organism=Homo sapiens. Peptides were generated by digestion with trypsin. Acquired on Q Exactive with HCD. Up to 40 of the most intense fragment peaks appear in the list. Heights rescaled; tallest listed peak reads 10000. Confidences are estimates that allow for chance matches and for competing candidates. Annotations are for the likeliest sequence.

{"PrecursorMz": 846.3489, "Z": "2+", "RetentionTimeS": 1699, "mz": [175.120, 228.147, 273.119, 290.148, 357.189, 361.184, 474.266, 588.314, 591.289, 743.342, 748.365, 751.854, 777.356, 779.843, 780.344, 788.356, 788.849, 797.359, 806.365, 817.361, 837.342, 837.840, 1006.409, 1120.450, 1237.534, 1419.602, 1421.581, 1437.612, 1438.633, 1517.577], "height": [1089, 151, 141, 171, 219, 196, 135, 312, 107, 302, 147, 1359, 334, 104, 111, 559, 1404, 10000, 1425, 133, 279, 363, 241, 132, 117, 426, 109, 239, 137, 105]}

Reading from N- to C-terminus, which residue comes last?
R = arginine.

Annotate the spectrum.
175.120 = y1 +R, 290.148 = y2 +D, 361.184 = y3 +A, 474.266 = y4 +L, 588.314 = y5 +N, 228.147 = b2 +RA, 357.189 = b3 +E, 591.289 = b5 +FS, 777.356 = b7 +GE, 1517.577 = b13, 273.119 = y2-NH3, 817.361 = y7-H3PO4, 1237.534 = y11-H3PO4, 1437.612 = y13-H3PO4, 1006.409 = b9-H3PO4, 1120.450 = b10-H3PO4, 1419.602 = b13-H3PO4, 797.359 = precursor-H3PO4++, 837.342 = precursor-H2O++, 837.840 = precursor-NH3++

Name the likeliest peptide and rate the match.
RAEFSGEC[+57.0215]S[+79.9663]NLADR
Certainty: very high, 99%

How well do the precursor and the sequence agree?
The theoretical value, m/z 846.3458, yields a relative error of +3.7 ppm.

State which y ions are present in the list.
y1, y2, y3, y4 and y5.

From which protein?
Beta-crystallin B1 (CRYBB1, P53674), residues 73 to 86.